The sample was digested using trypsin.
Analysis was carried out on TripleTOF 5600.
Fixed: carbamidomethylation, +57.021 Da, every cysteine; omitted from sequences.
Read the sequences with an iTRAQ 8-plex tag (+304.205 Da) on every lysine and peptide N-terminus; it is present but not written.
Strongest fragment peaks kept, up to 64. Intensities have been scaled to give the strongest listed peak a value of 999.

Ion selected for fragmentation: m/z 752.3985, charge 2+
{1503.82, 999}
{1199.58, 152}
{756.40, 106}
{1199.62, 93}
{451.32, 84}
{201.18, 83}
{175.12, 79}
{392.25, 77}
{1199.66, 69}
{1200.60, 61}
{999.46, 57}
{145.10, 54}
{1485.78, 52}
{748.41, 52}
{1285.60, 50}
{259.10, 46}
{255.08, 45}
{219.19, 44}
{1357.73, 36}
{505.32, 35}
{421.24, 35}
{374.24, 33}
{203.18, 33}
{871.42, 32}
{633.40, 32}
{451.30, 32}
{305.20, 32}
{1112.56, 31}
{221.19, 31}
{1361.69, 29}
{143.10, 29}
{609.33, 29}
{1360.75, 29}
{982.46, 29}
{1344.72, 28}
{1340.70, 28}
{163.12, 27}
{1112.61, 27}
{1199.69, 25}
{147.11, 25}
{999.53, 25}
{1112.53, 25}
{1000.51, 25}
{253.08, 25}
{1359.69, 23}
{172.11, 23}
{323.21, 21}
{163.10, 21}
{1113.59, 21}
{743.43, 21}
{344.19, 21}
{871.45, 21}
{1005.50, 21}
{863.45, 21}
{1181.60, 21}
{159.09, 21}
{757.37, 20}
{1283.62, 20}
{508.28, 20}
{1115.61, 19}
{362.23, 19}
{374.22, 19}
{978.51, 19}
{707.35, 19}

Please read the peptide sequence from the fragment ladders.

The precursor ion (m/z 752.3985, charge 2+) has a neutral mass of 1502.782 Da.

Stepping through the y ions from the C-terminus, beginning from water plus a proton (19.018):
y1 175.12: +156.10 = R
y(n) 508.28: +333.16 = perhaps F + W (order unknown)
y(n) 609.33: +101.05 = T
y(n) 756.40: +147.07 = F
y(n) 871.42: +115.02 = D
y(n) 999.46: +128.04 = Q
y(n) 1112.56: +113.10 = L/I
Delta (MH+ - last y): 391.23 = S with the terminal +304.21

b fragments, read from the N-terminus, starting with one proton (1.007):
b1 392.25: +391.24 = S with the terminal +304.21
b2 505.32: +113.07 = L/I
b4 748.41: +243.09 = perhaps D + Q, or E + N, or G + W (order unknown)

Sequence with mass gaps: SLQDFT[333.16]R. L is written for L/I.

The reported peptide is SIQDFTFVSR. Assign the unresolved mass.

- FVS: calculated 333.169, observed 333.16
Calculated mass 1502.804 Da; observed 1502.782 Da.

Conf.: secure, 99%
Annotation:
m/z 175.12: y1
m/z 344.19: y3-NH3
m/z 392.25: b1
m/z 505.32: b2
m/z 508.28: y4
m/z 609.33: y5
m/z 748.41: b4
m/z 756.40: y6
m/z 871.42: y7
m/z 978.51: b6-H2O
m/z 982.46: y8-NH3
m/z 999.46: y8
m/z 1112.56: y9